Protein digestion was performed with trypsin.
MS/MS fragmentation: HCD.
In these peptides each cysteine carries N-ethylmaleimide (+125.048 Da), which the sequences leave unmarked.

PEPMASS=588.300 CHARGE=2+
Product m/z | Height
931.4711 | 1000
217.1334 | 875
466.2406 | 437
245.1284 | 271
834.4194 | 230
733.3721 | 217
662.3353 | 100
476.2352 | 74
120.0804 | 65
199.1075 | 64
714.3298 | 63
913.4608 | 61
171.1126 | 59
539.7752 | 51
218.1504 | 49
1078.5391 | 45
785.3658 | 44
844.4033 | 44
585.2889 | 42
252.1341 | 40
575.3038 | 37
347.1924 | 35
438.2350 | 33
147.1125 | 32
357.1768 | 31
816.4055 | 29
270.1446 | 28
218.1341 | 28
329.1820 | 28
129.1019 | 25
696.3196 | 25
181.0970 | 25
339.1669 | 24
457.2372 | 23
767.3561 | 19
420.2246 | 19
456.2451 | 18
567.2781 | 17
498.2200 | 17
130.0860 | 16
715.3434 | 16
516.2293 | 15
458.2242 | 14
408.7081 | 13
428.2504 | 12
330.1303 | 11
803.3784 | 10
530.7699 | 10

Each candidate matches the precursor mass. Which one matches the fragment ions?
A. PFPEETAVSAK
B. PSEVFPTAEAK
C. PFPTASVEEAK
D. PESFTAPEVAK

C, that is, PFPTASVEEAK. The number of matched b and y ions is 8 for A, 5 for B, 13 for C and 4 for D.

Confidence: 0.99
Peaks accounted for: immonium F 120.0804; y1-H2O 129.1019; y1-NH3 130.0860; y1 147.1125; internal PT-CO 171.1126; internal PT-H2O 181.0970; internal PT 199.1075; a2 217.1334; a2 isotope 218.1341; y2 218.1504; b2 245.1284; internal PTA-H2O 252.1341; internal PTA 270.1446; y3-H2O 329.1820; internal EEA 330.1303; y3 347.1924; internal PTAS 357.1768; y8-H2O++ 408.7081; internal PTASV 456.2451; y9-H2O++ 457.2372; y4-H2O 458.2242; y9++ 466.2406; y4 476.2352; y10-H2O++ 530.7699; y10++ 539.7752; y5 575.3038; internal PTASVE 585.2889; y6 662.3353; y7 733.3721; y8-H2O 816.4055; y8 834.4194; y9-H2O 913.4608; y9 931.4711; y10 1078.5391